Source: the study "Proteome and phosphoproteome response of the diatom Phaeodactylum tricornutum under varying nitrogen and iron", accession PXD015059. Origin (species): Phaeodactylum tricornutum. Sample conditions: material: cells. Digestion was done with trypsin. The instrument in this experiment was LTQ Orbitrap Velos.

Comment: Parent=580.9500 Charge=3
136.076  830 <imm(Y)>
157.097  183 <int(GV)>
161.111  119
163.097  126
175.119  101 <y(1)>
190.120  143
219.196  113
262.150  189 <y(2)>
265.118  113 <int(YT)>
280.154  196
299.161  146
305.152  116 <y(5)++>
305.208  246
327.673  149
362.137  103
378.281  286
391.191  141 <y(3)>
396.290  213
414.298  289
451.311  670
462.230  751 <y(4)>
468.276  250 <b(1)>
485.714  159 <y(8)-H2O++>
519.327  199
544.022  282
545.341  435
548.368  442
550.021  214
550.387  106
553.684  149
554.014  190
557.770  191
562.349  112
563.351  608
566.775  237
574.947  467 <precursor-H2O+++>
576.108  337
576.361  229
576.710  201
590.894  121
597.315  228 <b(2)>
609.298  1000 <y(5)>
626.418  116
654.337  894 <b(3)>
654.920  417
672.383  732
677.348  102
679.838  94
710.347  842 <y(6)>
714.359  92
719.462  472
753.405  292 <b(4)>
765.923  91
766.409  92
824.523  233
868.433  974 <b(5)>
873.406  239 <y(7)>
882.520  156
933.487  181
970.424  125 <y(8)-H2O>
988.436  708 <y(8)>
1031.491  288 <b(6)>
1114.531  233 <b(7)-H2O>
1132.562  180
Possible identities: {"(itraq8)-YEGVDYTFAESR": "near certain, 99%"}
Elemental formula: C71[13C]7H113N18[15N]O26 | Monoisotopic mass: 1739.8309 Da | Precursor error: -1.6 ppm | Share of listed intensity explained: 48% | Backbone bonds with an ion: 11 of 11 | From protein: Alpha-soluble NSF attachment protein (SNAP, B7G602) | Position in protein: 239-250 | Taxon: Phaeodactylum tricornutum | Measured neutral mass: 1739.828 Da | Residues whose order the peaks leave open: none